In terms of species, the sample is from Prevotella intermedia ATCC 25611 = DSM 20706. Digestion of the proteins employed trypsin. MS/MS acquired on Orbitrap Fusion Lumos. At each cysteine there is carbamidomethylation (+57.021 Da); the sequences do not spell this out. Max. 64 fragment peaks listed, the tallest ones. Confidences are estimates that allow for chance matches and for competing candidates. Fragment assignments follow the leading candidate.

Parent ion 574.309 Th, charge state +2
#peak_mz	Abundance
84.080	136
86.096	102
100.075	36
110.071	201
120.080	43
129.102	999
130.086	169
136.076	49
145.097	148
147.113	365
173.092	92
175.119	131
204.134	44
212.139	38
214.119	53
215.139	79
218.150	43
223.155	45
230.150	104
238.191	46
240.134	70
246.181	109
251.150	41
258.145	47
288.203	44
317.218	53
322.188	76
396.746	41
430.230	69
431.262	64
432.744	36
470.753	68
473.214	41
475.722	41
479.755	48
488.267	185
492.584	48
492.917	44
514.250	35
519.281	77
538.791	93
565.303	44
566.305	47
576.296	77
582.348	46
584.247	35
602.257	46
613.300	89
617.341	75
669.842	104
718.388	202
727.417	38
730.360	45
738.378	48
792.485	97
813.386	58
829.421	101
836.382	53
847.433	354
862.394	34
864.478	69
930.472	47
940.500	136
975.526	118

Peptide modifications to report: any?
No, nothing to report.

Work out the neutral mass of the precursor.
1146.603 Da, obtained as 2 × (m/z − 1.00728).

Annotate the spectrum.
147.113 -> y1 +K | 246.181 -> y2 +V | 317.218 -> y3 +A | 431.262 -> y4 +N | 617.341 -> y5 +W | 718.388 -> y6 +T | 847.433 -> y7 +E | 975.526 -> y8 +K | 488.267 -> y8++ | 538.791 -> y9++ +T | 173.092 -> b2 +AT | 430.230 -> b4 +KE | 129.102 -> y1-H2O | 130.086 -> y1-NH3 | 829.421 -> y7-H2O | 479.755 -> y8-NH3++ | 514.250 -> b5-NH3 | 813.386 -> b7-H2O | 145.097 -> a2 | 565.303 -> precursor-H2O++ | 473.214 -> internal TWNA | 84.080 -> imm K-NH3

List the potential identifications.
ATKETWNAVK 0.99

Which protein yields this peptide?
Phosphoenolpyruvate carboxykinase (ATP) (pckA, A0A0S3UL62), residues 93 to 102.

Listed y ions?
y1, y2, y3, y4, y5, y6, y7, y8 and y9.